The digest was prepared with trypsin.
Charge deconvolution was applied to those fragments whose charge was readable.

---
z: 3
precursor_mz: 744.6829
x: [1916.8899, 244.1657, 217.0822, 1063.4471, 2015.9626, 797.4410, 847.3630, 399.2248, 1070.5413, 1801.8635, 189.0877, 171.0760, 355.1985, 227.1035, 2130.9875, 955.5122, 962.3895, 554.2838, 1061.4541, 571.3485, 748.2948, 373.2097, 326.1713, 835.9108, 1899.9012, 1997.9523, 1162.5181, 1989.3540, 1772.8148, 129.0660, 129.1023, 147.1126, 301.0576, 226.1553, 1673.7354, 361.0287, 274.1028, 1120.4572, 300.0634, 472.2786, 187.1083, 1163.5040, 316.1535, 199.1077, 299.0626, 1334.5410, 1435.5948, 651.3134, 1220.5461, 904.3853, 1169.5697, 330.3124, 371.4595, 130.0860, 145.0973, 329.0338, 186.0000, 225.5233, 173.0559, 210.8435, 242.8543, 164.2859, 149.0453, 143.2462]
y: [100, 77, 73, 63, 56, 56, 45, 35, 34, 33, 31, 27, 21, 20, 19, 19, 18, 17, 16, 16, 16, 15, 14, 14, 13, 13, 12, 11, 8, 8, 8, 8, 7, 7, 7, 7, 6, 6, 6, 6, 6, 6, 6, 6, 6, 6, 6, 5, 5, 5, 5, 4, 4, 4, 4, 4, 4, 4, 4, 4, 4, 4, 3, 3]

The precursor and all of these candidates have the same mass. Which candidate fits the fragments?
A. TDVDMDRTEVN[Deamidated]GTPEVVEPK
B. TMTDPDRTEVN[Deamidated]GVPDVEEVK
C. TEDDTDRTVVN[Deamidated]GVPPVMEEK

The answer is TDVDMDRTEVN[Deamidated]GTPEVVEPK, option A.

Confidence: near certain, 99%
Peak labels: y1 = 147.1126, y2 = 244.1657, y3 = 373.2097, y3(2+) = 187.1083, y4 = 472.2786, y5 = 571.3485, y7 = 797.4410, y7(2+) = 399.2248, y9 = 955.5122, y10 = 1070.5413, y15(2+) = 835.9108, y16 = 1801.8635, y17 = 1916.8899, y18 = 2015.9626, y19 = 2130.9875, b2 = 217.0822, b3 = 316.1535, b9 = 1063.4471, b10 = 1162.5181, b12 = 1334.5410, b13 = 1435.5948, y1-H2O = 129.1023, y1-NH3 = 130.0860, y2-H2O = 226.1553, y3-H2O = 355.1985, y18-H2O = 1997.9523, a2 = 189.0877, internal N[Deamidated]G = 173.0559, internal TP = 199.1077, internal PE = 227.1035, internal N[Deamidated]GT = 274.1028, internal PEV = 326.1713, internal PEVVE = 554.2838